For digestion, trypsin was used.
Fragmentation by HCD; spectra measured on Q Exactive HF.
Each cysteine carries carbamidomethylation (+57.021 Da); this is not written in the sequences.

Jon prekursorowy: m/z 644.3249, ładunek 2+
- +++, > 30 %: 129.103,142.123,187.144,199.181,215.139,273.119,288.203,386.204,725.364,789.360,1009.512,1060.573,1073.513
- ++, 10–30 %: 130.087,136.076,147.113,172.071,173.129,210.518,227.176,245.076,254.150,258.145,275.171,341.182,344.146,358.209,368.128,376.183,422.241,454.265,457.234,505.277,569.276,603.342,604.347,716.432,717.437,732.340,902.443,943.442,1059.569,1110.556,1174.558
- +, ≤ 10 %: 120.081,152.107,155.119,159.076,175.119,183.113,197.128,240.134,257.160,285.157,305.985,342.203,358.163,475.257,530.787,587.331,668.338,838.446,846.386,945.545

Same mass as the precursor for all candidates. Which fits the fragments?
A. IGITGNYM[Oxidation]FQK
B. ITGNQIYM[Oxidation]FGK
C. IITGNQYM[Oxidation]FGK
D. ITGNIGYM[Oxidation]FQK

Selected: D, ITGNIGYM[Oxidation]FQK. Count of matched b and y ions: 7 for A, 6 for B, 4 for C and 11 for D.

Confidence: 99%
Annotation:
120.081  immonium F
129.103  y1-H2O
130.087  y1-NH3
136.076  immonium Y
147.113  y1
187.144  a2
197.128  b2-H2O
215.139  b2
254.150  b3-H2O
257.160  y2-H2O
258.145  y2-NH3
273.119  int. TGN
275.171  y2
285.157  int. GNI
358.163  y5-NH3 2+
358.209  a4
368.128  int. GYM[Oxidation]
386.204  b4
422.241  y3
505.277  y4-CH4SO
569.276  y4
668.338  y5-CH4SO
725.364  y6-CH4SO
732.340  y5
789.360  y6
838.446  y7-CH4SO
902.443  y7
1009.512  y9-CH4SO
1073.513  y9
1110.556  y10-CH4SO
1174.558  y10
Likely interfering peptide: LIDEVIKVNDK (2+, m/z 643.37): b2 227.176, b3 342.203, y3 376.183, y5 603.342, y6 716.432, y9 1059.569